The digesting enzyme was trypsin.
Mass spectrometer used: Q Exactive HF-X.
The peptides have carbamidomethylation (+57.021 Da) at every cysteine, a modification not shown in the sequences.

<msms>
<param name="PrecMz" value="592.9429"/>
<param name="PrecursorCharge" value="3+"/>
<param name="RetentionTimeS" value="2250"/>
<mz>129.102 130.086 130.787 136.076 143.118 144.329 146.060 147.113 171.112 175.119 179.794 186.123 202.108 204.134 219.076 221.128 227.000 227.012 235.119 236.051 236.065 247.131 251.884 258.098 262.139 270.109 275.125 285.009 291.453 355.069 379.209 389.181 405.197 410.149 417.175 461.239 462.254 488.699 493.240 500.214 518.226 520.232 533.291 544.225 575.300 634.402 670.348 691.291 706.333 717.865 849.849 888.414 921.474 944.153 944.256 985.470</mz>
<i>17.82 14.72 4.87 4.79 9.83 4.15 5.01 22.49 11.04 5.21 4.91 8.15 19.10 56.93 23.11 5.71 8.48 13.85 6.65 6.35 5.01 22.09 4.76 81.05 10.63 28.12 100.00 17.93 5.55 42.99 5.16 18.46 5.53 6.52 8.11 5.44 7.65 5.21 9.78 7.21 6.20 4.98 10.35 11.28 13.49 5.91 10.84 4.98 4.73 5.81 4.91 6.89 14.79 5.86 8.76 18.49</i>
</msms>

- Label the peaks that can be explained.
  - 147.113: y1 +K
- 262.139: y2 +D
- 462.254: y4 +SL
- 533.291: y5 +A
- 670.348: y6 +H
- 888.414: y8 +AM(+15.99)
- 985.470: y9 +P
- 493.240: y9++
- 275.125: b2 +HH
- 544.225: b5 +PGD
- 691.291: b6 +F
- 129.102: y1-H2O
- 130.086: y1-NH3
- 921.474: y9-CH4SO
- 461.239: y9-CH4SO++
- 247.131: a2
- 270.109: PGD internal
- 417.175: PGDF internal
- 518.226: PGDFT internal

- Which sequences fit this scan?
  HHPGDFTPAM(+15.99)HASLDK
Reliability: highly likely
Alternative assignments: HHPGDFTP(+15.99)AMHASLDK (less likely)

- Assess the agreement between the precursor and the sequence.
  Against the calculated m/z of 592.9423, the error is +1.1 ppm.

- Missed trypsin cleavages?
  Missed sites: 0.

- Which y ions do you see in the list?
  y1, y2, y4, y5, y6, y8 and y9.